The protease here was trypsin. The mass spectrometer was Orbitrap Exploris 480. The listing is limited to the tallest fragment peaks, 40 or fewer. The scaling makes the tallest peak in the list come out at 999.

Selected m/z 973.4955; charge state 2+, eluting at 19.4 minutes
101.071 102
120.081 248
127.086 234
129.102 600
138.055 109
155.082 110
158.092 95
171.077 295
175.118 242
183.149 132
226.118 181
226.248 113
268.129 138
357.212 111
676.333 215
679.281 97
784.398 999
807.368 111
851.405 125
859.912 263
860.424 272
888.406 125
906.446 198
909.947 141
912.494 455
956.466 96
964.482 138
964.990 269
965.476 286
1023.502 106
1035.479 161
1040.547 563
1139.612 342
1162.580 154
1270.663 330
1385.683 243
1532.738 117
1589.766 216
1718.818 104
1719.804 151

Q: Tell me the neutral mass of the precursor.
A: 1944.976 Da, i.e. (m/z − 1.00728) × 2.

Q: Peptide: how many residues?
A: Residue count: 16.

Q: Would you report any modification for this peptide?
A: None to report.

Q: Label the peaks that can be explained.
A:
101.071	imm. Q
120.081	imm. F
158.092	y1-NH3
175.118	y1
357.212	b3
676.333	b6
784.398	y6
807.368	b7
851.405	y14-NH3^2
859.912	y14^2
906.446	b8
912.494	y7
964.482	precursor-H2O^2
964.990	precursor-NH3^2
1040.547	y8
1139.612	y9
1162.580	b10
1270.663	y10
1385.683	y11
1532.738	y12
1589.766	y13
1718.818	y14

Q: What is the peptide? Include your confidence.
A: KVEGFDMVQKPSYYVR
ID confidence: 0.99

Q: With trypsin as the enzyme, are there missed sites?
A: Yes, 1; the enzyme did not cut after K1.

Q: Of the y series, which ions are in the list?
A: y1, y6, y7, y8, y9, y10, y11, y12, y13 and y14.

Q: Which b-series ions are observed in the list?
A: b3, b6, b7, b8 and b10.

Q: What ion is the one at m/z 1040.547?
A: The ion at m/z 1040.547 is y8, corresponding to the last 8 residues (QKPSYYVR), charge 1+.